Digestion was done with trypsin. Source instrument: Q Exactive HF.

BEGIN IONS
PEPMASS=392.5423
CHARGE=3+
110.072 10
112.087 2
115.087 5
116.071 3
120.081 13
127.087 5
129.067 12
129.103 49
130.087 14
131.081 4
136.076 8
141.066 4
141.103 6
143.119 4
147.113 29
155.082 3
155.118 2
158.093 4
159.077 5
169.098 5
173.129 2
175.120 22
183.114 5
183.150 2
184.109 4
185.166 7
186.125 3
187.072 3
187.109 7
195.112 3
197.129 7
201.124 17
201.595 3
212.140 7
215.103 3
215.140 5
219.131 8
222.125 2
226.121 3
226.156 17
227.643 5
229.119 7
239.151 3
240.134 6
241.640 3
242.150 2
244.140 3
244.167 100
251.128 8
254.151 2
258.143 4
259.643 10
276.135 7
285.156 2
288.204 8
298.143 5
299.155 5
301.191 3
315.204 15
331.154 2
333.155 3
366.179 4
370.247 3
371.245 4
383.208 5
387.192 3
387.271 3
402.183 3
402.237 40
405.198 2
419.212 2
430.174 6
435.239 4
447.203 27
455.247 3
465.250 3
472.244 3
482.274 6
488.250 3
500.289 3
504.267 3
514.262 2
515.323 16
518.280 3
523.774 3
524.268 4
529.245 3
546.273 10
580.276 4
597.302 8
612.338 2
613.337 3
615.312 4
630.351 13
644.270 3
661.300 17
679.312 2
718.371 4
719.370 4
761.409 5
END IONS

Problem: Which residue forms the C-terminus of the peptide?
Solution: Lysine, K.

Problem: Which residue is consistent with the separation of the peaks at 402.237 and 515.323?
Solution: Measured gap 113.086 versus residue mass 113.084: a match to leucine or isoleucine (L/I).

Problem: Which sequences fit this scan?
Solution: M(+15.99)KGNVDISAPK [0.99]

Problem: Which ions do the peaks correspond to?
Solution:
ion	m/z
y1-18	129.103
y1-17	130.087
internal-SA-28	131.081
internal-SA-18	141.066
internal-AP-28	141.103
y1	147.113
internal-SA	159.077
internal-AP	169.098
internal-IS-28	173.129
internal-IS-18	183.114
internal-KG	186.125
internal-IS	201.124
b2-64	212.140
b4-18^2	215.103
y2-18	226.156
internal-DI	229.119
y2	244.167
y3	315.204
b6^2	331.154
b4-64	383.208
internal-DISA	387.192
y4	402.237
a4	419.212
b4-17	430.174
b4	447.203
b5-64	482.274
y5	515.323
a5	518.280
b5-17	529.245
b5	546.273
b6-64	597.302
y6-18	612.338
y6	630.351
b6-17	644.270
b6	661.300